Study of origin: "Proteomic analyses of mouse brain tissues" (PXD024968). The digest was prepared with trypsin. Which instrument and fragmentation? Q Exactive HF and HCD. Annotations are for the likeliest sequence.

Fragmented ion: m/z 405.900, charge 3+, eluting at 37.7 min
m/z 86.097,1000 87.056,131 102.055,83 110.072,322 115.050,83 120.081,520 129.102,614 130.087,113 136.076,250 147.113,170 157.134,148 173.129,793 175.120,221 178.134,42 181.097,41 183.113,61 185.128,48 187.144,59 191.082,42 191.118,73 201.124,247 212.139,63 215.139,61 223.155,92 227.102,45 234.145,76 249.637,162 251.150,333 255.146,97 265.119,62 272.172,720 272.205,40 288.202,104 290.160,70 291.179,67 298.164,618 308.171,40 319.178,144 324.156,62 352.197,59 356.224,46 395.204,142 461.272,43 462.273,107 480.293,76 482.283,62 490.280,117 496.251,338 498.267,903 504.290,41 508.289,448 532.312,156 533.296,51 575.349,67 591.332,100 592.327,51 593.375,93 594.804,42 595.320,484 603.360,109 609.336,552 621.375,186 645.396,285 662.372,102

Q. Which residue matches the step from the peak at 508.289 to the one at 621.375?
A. Here the gap is 113.086, a match for leucine or isoleucine (L/I) with its residue mass of 113.084.

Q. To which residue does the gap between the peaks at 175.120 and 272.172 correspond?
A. Gap: 97.052 | Match: proline (P) | Residue mass: 97.053

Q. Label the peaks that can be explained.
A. 86.10 -> L/I immonium; 102.06 -> E immonium; 110.07 -> H immonium; 173.13 -> int. TV-CO; 175.12 -> y1; 183.11 -> int. TV-H2O; 187.14 -> int. LT-CO; 201.12 -> int. TV; 215.14 -> int. LT; 223.16 -> a2; 227.10 -> int. PE; 249.64 -> y4++; 251.15 -> b2; 255.15 -> y2-NH3; 272.17 -> y2; 298.16 -> y5++; 324.16 -> int. PPE; 352.20 -> b3; 480.29 -> a5; 490.28 -> b5-H2O; 498.27 -> y4; 508.29 -> b5; 593.38 -> a6; 595.32 -> y5; 603.36 -> b6-H2O; 621.38 -> b6

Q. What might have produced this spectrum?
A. HLTVGLPPEPR [high, 99%]

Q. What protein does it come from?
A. Phosphorylase b kinase regulatory subunit alpha, skeletal muscle isoform (Phka1, P18826), residues 854 to 864.